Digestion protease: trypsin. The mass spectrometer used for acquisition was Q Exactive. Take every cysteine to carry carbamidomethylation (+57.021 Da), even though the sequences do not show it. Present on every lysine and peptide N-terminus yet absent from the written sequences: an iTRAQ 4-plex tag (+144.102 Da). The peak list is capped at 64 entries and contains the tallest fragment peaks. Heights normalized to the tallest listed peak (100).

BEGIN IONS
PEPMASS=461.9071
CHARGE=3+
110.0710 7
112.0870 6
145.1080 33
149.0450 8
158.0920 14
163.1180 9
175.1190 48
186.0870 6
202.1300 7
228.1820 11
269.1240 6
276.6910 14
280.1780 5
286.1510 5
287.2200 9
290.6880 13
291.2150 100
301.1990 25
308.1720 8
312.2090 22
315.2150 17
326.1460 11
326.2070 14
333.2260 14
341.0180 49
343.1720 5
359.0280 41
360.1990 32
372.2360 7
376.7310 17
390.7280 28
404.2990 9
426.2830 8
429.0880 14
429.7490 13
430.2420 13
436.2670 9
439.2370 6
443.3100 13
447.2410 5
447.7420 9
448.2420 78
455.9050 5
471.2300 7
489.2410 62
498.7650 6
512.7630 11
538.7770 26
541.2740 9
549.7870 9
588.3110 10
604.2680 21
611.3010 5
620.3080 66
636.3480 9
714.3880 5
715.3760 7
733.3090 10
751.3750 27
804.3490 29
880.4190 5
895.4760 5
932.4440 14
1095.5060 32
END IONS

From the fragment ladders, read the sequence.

The precursor's neutral mass is 1382.699 Da, given m/z 461.9071 and charge 3+.

We read the y series from the C-terminus, starting from water plus a proton (19.018):
y1 175.1190: +156.1012 = R
y3 360.1990: +185.0800 = a gap that could be A + N, or G + Q
y4 489.2410: +129.0420 = E
y5 604.2680: +115.0270 = D
y6 733.3090: +129.0410 = E
y7 804.3490: +71.0400 = A
End of the y ladder to MH+: 579.36 = a gap that could be K(+144.10) + Y, after taking off the terminal +144.10

b-ion ladder, read starting at the N-terminus, from a single proton (1.007):
b1 308.1720: +307.1647 = Y with the terminal +144.10
b? 895.4760: +587.3040 = residues not identified by this step

Between the cleavages of b 308.1720 and y 804.3490, by the precursor mass: 272.19 = K(+144.10)

Putting the steps together: YKAEDE[gap 185.0800]R. This is not a full sequence.

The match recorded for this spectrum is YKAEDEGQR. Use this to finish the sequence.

The gap of 185.0800 is GQ, calculated 185.080.
The whole peptide comes to 1382.703 Da, against 1382.699 measured.

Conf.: confident, 99%
Annotation: y1 at 175.1190, y3 at 360.1990, y4 at 489.2410, y5 at 604.2680, y6 at 733.3090, y7 at 804.3490, y8++ at 538.7770, b1 at 308.1720, b2++ at 290.6880, b3++ at 326.2070, b4++ at 390.7280, b5 at 895.4760, b5++ at 448.2420, b6++ at 512.7630, b7++ at 541.2740, y1-NH3 at 158.0920, y2-NH3 at 286.1510, y3-NH3 at 343.1720, y4-H2O at 471.2300, b5-H2O++ at 439.2370, a1 at 280.1780, precursor-H2O+++ at 455.9050, KAED internal at 588.3110, imm. R-NH3 at 112.0870, cleaved tag at 145.1080